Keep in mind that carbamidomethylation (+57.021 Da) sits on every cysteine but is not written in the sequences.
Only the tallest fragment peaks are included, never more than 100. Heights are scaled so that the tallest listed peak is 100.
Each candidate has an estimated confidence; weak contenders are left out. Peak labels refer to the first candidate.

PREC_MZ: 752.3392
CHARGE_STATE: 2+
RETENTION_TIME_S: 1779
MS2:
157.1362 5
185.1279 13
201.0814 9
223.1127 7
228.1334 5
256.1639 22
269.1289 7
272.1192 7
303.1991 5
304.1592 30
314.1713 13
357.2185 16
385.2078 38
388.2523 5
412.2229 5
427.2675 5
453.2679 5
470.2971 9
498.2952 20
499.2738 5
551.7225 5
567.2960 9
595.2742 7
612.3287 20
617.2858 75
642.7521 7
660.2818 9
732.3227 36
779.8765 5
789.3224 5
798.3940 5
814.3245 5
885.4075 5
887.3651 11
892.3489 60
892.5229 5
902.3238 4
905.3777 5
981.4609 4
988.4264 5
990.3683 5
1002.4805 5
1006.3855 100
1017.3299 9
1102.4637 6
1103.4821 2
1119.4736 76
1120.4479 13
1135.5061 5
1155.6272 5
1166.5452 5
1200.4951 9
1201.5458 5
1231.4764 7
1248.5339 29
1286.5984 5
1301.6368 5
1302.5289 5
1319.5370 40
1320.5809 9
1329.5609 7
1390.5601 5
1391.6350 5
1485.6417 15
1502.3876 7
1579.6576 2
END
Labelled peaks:
- y2 +ER, 304.1592
- y5 +PTD, 617.2858
- y6 +D, 732.3227
- y7 +C, 892.3489
- y8 +N, 1006.3855
- y9 +L, 1119.4736
- y10 +E, 1248.5339
- y11 +A, 1319.5370
- y11^2, 660.2818
- b2 +IA, 185.1279
- b3 +A, 256.1639
- b4 +E, 385.2078
- b5 +L, 498.2952
- b6 +N, 612.3287
- b12, 1329.5609
- y9-NH3, 1102.4637
- y9-NH3^2, 551.7225
- y10-NH3, 1231.4764
- y11-NH3, 1302.5289
- a2, 157.1362
- a5, 470.2971
- LN internal, 228.1334
- AEL internal, 314.1713
Best match: IAAELNCDPTDER
Match confidence: very strong, 99%
Alternatives: none found
Calculated monoisotopic mass: 1502.6671 Da
Precursor error: -2.2 ppm
Explained intensity: 70%
Bond coverage: 9 of 12
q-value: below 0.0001
Measured neutral mass: 1502.664 Da
Order not shown by the fragments: I1-A2, P9-D11

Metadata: Proteins were cut into peptides with trypsin.